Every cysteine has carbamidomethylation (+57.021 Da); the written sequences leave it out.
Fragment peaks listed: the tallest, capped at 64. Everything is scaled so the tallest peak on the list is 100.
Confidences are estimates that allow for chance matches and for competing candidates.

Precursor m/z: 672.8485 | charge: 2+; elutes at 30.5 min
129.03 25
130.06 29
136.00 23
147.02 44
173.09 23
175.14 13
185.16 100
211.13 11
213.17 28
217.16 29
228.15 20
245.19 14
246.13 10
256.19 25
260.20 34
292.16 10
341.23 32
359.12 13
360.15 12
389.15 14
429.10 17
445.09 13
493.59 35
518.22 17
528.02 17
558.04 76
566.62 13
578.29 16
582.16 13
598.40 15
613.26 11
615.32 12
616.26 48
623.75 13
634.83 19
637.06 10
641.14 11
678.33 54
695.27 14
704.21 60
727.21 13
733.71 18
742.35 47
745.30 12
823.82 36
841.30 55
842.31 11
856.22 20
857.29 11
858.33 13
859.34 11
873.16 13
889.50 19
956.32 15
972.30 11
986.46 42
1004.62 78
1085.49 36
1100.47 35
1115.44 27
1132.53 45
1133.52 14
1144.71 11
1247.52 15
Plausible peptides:
1. IVQYHWEELK	99%
Modified residues: none | Molecular formula: C64H93N15O17 | Calculated monoisotopic mass: 1343.6874 Da | Error: -3.7 ppm | Explained intensity: 44% | Cleavages seen: 9 of 9 | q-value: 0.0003 | Observed mass: 1343.682 Da | Order not shown by the fragments: none
Peak labels: y_1-H2O at 129.03 | y_1-NH3 at 130.06 | imm(Y) at 136.00 | y_1 at 147.02 | a_2 at 185.16 | b_2 at 213.17 | y_2 at 260.20 | b_3 at 341.23 | y_3 at 389.15 | y_4 at 518.22 | y_9(2+) at 616.26 | y_5 at 704.21 | y_6 at 841.30 | y_6 13C at 842.31 | b_7 at 956.32 | y_7 at 1004.62 | b_8 at 1085.49 | y_8 at 1132.53 | y_8 13C at 1133.52

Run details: Organisms in this study: Homo sapiens and Human coronavirus OC43. The study maps the subcellular location of human proteins by immuno-capture of organelles and subcellular structures from HEK293 cells carrying CRISPR-introduced endogenous tags, followed by mass spectrometry. It also profiles how protein localization changes after infection with coronavirus OC43. A centrifugation-based nuclear/organelle/cytosol fractionation complements the immunoprecipitations. Recorded for this sample: strain: HEK293; material: cells. Enzymatic digestion was performed using trypsin. The measurements used Orbitrap Fusion Lumos as the mass spectrometer and HCD for fragmentation. The fragment scans are low resolution (about ±0.5 m/z).